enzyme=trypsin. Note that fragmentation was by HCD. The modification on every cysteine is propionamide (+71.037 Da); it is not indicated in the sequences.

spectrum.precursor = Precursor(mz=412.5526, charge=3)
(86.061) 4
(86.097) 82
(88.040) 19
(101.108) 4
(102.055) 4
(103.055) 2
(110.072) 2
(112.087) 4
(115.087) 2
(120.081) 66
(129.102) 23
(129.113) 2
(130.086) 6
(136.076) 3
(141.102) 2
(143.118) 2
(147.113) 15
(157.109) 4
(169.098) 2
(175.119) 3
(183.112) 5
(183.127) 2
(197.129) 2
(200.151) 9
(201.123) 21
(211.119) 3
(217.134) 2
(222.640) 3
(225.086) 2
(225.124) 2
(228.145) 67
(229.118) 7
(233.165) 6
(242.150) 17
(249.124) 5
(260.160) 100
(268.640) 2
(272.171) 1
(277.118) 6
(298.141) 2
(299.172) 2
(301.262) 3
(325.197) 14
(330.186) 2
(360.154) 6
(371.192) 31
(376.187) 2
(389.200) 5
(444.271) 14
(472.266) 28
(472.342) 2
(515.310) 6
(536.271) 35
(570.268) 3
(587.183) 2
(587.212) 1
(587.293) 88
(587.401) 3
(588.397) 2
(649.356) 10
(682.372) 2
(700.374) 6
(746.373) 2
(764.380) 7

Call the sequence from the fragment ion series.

The precursor at m/z 412.5526 with charge 3+ has a neutral mass of 1234.636 Da.

Take water plus a proton (19.018) as the start and read the y series from the C-terminus:
y1 147.113: +128.095 = K
y2 260.160: +113.047 = P(+15.99)
y3 389.200: +129.040 = E
y4 536.271: +147.071 = F
y5 649.356: +113.085 = L/I
y6 764.380: +115.024 = D
MH+ exceeds the last y ion by 471.26, corresponding to residues not identified by this step

b ions: N-terminus first, starting mass one proton (1.007):
b2 228.145: +227.138 = a gap (could be A + R, or L/I + N, or Q + V, in either order)
b3 325.197: +97.052 = P
b4 472.266: +147.069 = F
b5 587.293: +115.027 = D
b6 700.374: +113.081 = L/I

Reading, N- to C-terminus: {227.138}PFDLFEP[Oxidation]K (unresolved stretches are given as masses). Mass does not tell L from I, so L stands for either.

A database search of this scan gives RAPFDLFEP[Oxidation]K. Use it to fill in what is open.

The gap of 227.138 is RA, calculated 227.138.
The whole peptide comes to 1234.635 Da, against 1234.636 measured.

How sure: 90%
Fragment ions: L/I immonium = 86.097, D immonium = 88.040, K immonium = 101.108, E immonium = 102.055, R-NH3 immonium = 112.087, F immonium = 120.081, y1-H2O = 129.102, a1 = 129.113, y1-NH3 = 130.086, int AP-CO = 141.102, y1 = 147.113, int AP = 169.098, a2 = 200.151, int DL-CO = 201.123, b2-NH3 = 211.119, b2 = 228.145, int DL = 229.118, y2-H2O = 242.150, int FE-CO = 249.124, y2 = 260.160, y4 2+ = 268.640, int FE = 277.118, b3 = 325.197, int PFD = 360.154, y3-H2O = 371.192, int FDL = 376.187, y3 = 389.200, a4 = 444.271, b4 = 472.266, y4 = 536.271, b5-NH3 = 570.268, b5 = 587.293, y5 = 649.356, b6-H2O = 682.372, b6 = 700.374, y6-H2O = 746.373, y6 = 764.380